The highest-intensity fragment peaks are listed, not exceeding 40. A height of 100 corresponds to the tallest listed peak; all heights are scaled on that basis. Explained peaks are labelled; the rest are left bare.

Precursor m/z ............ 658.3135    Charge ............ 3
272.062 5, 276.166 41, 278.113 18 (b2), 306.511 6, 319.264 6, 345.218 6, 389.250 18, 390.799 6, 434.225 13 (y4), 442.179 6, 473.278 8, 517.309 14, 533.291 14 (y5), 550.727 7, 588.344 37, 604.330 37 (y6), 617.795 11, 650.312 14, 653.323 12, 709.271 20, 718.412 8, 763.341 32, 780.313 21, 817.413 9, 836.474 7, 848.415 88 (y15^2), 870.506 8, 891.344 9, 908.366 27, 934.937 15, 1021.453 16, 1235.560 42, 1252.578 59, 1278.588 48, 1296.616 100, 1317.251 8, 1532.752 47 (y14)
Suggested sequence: NYYGREENETLAVGETK
How sure: fairly high, 90%
Modified residues: none
Elemental formula: C84H129N23O32
Matched intensity: 26%
Cleavages seen: 5 of 16
Protein: Alpha-2-macroglobulin family protein (SAMN05444388_103406, A0A1M5LCA2)
Neutral mass: 1971.919 Da
Residues the ladder does not order: N1-Y2, G4-L11, G14-K17

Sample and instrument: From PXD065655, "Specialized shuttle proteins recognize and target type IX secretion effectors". Organism: Flavobacterium johnsoniae. Sample details: strain: CJ1827 (streptomycin-resistant derivative of ATCC 17061); material: cell lysate; medium: Casitone Yeast Extract (CYE); extract: anti-GFP co-immunoprecipitation after DSSO cross-linking. Proteolytic enzyme: trypsin. Instrument | Q Exactive Plus. Fragments with a clear isotope pattern were recalculated as singly charged ions.